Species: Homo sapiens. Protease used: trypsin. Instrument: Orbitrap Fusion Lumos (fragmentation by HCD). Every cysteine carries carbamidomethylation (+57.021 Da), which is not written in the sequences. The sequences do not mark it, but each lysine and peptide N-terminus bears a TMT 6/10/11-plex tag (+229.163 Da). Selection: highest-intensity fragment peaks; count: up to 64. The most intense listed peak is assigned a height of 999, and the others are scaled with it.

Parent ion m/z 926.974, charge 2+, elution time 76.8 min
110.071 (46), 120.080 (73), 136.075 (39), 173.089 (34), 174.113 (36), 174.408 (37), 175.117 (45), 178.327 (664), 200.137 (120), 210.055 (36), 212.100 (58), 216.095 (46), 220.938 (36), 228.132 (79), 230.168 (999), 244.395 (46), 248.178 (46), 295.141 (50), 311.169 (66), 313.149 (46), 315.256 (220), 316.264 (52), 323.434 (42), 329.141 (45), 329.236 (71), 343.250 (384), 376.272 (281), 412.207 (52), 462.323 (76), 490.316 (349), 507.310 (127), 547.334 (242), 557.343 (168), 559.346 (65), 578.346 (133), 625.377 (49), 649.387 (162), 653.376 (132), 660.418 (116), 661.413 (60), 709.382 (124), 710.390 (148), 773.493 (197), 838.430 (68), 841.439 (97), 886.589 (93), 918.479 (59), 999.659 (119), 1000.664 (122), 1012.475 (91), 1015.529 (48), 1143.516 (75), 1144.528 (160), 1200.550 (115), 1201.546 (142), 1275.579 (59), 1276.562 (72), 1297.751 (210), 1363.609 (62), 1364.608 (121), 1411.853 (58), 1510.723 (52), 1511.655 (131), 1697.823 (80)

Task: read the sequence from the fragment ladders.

At charge 2+, a precursor m/z of 926.974 gives a neutral mass of 1851.933 Da.

y series, read from the C-terminus, starting from water plus a proton (19.018):
y1 376.272: +357.254 = K(+229.16)
y2 507.310: +131.038 = M
y3 578.346: +71.036 = A
y4 709.382: +131.036 = M
y5 838.430: +129.048 = E
y? 1143.516: +305.086 = a gap, left open
y? 1200.550: +57.034 = G
y? 1363.609: +163.059 = Y
Going from the last y ion to the whole peptide (MH+): 489.33 = tentatively F + L/I, after taking off the terminal +229.16, order unknown

The b-ion series, read from the N-terminus, with a start of 1.007 (one proton):
b1 343.250: +342.243 = L/I with the terminal +229.16
b2 490.316: +147.066 = F
b3 653.376: +163.060 = Y
b5 841.439: +188.063 = tentatively G + M, or S + T, order unknown
b? 1275.579: +434.140 = a gap, left open
Mass difference, last b ion to MH+ minus H2O: 559.35 = a gap, left open

Across the two ladders, b 841.439 to the complement of y 1143.516: 131.01 = M
Across the two ladders, b 841.439 to the complement of y 838.430: 174.08 = possibly S + S

These steps get as far as LFYGM[gap 174.08]EMAMK, leaving the gaps open. Each L may be isoleucine.

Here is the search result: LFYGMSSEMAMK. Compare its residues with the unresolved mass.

SS weighs 174.064, for the gap of 174.08.
Total: 1851.934 Da calculated, 1851.933 Da from the precursor.

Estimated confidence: secure
Matched peaks:
376.272: y1
507.310: y2
578.346: y3
709.382: y4
838.430: y5
1143.516: y8
1200.550: y9
1363.609: y10
343.250: b1
490.316: b2
653.376: b3
841.439: b5
1275.579: b9
315.256: a1
462.323: a2
625.377: a3
120.080: imm(F)
136.075: imm(Y)
230.168: intact tag
1201.546: y9 iso1